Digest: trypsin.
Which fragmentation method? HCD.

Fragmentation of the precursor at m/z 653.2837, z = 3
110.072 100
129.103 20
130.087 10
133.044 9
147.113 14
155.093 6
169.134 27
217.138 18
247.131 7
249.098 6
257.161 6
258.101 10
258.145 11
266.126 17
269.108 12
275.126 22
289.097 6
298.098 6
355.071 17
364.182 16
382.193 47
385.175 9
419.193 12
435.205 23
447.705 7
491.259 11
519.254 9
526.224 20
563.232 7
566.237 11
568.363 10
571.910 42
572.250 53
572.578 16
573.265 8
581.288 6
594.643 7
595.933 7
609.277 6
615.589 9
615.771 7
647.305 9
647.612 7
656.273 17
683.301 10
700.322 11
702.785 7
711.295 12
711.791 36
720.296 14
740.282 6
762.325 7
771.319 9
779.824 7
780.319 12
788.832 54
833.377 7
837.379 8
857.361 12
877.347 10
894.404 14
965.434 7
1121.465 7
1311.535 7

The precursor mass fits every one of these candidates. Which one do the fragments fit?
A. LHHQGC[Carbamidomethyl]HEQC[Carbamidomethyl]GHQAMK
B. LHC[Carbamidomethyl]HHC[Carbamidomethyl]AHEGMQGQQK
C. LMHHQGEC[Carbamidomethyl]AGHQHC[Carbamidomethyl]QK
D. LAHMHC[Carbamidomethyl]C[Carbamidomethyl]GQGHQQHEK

Choice C, LMHHQGEC[Carbamidomethyl]AGHQHC[Carbamidomethyl]QK.

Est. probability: 99%
Fragment ions: immonium H (110.072), y1-H2O (129.103), y1-NH3 (130.087), immonium C(cam) (133.044), y1 (147.113), a2 (217.138), internal-HH-CO (247.131), y2-H2O (257.161), y2-NH3 (258.145), internal-HQ (266.126), internal-MH (269.108), internal-HH (275.126), internal-C[Carbamidomethyl]Q (289.097), internal-HC[Carbamidomethyl] (298.098), b3-H2O (364.182), b3 (382.193), y6 2+ (419.193), y3 (435.205), y7 2+ (447.705), a4 (491.259), b4 (519.254), y13 3+ (526.224), y14 3+ (571.910), y15 3+ (615.589), b5 (647.305), prec-NH3 3+ (647.612), y11 2+ (656.273), y5-NH3 (683.301), y5 (700.322), y12-H2O 2+ (711.295), y12-NH3 2+ (711.791), y12 2+ (720.296), b13 2+ (762.325), y13-H2O 2+ (779.824), y13-NH3 2+ (780.319), y13 2+ (788.832), b7 (833.377), y6 (837.379), y14 2+ (857.361), y7 (894.404), y8 (965.434), b10 (1121.465), y11 (1311.535)